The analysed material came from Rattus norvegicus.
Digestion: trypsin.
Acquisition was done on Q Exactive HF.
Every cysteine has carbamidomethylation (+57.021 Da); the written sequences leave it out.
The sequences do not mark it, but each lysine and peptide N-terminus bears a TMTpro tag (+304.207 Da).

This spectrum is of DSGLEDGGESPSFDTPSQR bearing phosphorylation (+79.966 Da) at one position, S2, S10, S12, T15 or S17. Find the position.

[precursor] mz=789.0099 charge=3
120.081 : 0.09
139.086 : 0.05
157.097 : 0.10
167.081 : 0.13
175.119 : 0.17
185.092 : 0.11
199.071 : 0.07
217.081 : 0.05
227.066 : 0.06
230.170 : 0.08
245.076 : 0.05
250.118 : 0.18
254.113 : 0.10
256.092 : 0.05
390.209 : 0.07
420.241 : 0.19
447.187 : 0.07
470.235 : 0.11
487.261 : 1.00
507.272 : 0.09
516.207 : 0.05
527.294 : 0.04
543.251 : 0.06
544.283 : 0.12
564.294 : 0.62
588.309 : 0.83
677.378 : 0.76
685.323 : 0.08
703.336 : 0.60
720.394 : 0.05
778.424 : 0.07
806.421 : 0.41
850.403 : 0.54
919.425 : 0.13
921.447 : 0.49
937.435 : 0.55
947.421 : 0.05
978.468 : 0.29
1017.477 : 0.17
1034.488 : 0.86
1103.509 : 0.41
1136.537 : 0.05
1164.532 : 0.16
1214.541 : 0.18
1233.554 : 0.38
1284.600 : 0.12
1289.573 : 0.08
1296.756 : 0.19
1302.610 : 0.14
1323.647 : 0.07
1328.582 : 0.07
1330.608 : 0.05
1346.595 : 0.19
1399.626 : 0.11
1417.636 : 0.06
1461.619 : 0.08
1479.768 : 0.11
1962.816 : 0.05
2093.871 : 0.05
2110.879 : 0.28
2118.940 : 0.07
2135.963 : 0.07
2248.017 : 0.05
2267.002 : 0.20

The modification lies on S10, hence DSGLEDGGES[Phospho]PSFDTPSQR. y8 at 937.435 and y9 at 1034.488 can be explained by S10 but not by S12. A modification at S10 accounts for y5 at 588.309, y6 at 703.336 and y9 at 1034.488, whereas one at T15 does not. y4 at 487.261, y5 at 588.309 and y9 at 1034.488 can be matched with the modification on S10, but not with it on S17.

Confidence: high, 99%
Annotation: 487.26 y4; 1034.49 y9; 588.31 y5; 677.38 b4; 564.29 b3; 703.34 y6; 937.44 y8; 850.40 y7; 921.45 b6; 806.42 b5; 1103.51 y10-98; 1233.55 b10-98; 978.47 b7; 1346.60 y13-98; 420.24 b1; 175.12 y1; 1017.48 b8-18; 1164.53 b9; 919.43 y8-18; 167.08 PS-18 internal; 470.24 y4-17; 185.09 PS internal; 157.10 PS-28 internal; 507.27 b2; 120.08 imm. F; 1289.57 y12-98; 1461.62 y14-98; 685.32 y6-18; 778.42 a5; 390.21 y3; 199.07 DT-18 internal; 447.19 PSFD internal; 1417.64 b12-98; 227.07 ED-18 internal; 245.08 ED internal; 217.08 DT internal; 1136.54 a9; 1330.61 b11-98